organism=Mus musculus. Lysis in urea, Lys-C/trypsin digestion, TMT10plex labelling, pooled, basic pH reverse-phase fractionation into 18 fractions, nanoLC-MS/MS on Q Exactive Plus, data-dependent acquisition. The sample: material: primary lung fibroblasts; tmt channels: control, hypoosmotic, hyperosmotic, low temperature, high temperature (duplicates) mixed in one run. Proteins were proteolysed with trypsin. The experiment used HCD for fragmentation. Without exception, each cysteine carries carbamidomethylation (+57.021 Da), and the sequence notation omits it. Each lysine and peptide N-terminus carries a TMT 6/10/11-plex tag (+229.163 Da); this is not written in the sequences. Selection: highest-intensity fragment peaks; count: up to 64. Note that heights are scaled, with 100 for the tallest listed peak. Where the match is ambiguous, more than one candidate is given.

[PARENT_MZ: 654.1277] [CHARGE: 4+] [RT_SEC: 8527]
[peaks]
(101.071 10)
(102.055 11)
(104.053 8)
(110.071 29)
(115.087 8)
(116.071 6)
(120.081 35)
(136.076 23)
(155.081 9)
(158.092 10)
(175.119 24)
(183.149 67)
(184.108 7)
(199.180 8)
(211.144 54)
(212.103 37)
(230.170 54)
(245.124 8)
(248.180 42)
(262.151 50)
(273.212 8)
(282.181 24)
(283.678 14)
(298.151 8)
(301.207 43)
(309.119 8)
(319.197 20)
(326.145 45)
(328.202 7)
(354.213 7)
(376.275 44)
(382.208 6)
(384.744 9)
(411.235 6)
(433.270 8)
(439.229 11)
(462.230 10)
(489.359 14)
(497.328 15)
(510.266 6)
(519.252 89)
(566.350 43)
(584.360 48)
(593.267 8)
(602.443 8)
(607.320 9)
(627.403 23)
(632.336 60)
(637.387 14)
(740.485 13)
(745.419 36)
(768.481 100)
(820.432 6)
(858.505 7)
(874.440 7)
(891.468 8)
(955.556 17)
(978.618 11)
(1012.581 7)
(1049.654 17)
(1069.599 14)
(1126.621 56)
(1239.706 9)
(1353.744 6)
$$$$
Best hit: APVSALPLAPNNLGGGPIILGAESR (99%)
Precursor mass error: -1.4 ppm | Bond coverage: 19 of 24 | Measured neutral mass: 2612.482 Da | Order taken from the database: P2-V3, A5-L6, P7-L8, P10-N11, A22-E23
Peak assignments:
* 102.055 = E immonium
* 155.081 = int(GP)
* 158.092 = y(1)-NH3
* 175.119 = y(1)
* 183.149 = int(LP-CO)
* 184.108 = int(PN-CO)
* 211.144 = int(LP)
* 212.103 = int(PN)
* 230.170 = cleaved tag
* 245.124 = y(2)-NH3
* 262.151 = y(2)
* 273.212 = a(1)
* 282.181 = int(ALP)
* 301.207 = b(1)
* 326.145 = int(PNN)
* 439.229 = int(PNNL)
* 462.230 = y(4)
* 497.328 = b(3)
* 519.252 = y(5)
* 566.350 = b(4)-H2O
* 584.360 = b(4)
* 607.320 = int(PLAPNN)
* 632.336 = y(6)
* 637.387 = b(5)-H2O
* 740.485 = a(6)
* 745.419 = y(7)
* 768.481 = b(6)
* 858.505 = y(8)
* 955.556 = y(9)
* 978.618 = b(8)
* 1012.581 = y(10)
* 1049.654 = b(9)
* 1069.599 = y(11)
* 1126.621 = y(12)
* 1239.706 = y(13)
* 1353.744 = y(14)